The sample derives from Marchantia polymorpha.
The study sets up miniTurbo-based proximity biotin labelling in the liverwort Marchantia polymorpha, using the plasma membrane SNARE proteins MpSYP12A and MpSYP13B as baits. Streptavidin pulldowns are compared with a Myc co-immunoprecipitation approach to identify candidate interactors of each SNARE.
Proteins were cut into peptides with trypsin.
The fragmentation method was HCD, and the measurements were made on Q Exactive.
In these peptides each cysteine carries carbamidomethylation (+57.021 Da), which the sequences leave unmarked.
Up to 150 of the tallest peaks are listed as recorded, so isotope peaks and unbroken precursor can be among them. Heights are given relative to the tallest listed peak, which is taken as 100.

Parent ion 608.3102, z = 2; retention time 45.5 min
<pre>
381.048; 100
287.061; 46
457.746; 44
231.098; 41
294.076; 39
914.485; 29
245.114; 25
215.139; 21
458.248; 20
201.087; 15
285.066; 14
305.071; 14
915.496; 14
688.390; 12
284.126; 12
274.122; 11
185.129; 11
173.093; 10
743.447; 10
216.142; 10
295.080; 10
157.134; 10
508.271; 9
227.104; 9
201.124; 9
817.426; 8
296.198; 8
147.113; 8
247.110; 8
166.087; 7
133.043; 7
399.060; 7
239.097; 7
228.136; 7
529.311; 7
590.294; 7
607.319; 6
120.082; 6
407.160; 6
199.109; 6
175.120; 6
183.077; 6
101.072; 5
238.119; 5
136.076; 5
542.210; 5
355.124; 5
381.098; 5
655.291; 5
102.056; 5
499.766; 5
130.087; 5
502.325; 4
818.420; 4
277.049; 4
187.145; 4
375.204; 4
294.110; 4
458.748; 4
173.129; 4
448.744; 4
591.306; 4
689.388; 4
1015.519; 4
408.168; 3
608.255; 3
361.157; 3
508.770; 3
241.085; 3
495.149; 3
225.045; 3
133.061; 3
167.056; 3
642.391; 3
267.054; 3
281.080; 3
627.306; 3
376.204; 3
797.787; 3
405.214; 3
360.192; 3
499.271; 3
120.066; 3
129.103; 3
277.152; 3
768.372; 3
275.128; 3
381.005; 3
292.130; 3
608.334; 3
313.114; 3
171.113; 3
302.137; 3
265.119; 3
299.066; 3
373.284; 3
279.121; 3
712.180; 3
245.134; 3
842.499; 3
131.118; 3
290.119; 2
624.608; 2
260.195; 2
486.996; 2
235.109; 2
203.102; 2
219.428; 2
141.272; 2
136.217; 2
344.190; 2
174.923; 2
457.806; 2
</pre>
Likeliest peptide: EATPEGEELIK
Est. probability: 0.99
Next best: none found
Explained intensity: 27%; Bond coverage: 8 of 10; Precursor neutral mass: 1214.606 Da
Ion assignments: 102.056 a1+ | 129.103 y1-H2O+ | 130.087 y1-NH3+ | 147.113 y1+ | 173.093 a2+ | 183.077 b2-H2O+ | 201.087 b2+ | 260.195 y2+ | 284.126 b3-H2O+ | 302.137 b3+ | 373.284 y3+ | 448.744 y8-H2O++ | 457.746 y8++ | 458.248 y8++ M+1 | 458.748 y8++ M+2 | 499.271 y9-H2O++ | 502.325 y4+ | 508.271 y9++ | 508.770 y9++ M+1 | 542.210 int. PEGEE | 655.291 int. PEGEEL | 688.390 y6+ | 689.388 y6+ M+1 | 817.426 y7+ | 914.485 y8+ | 915.496 y8+ M+1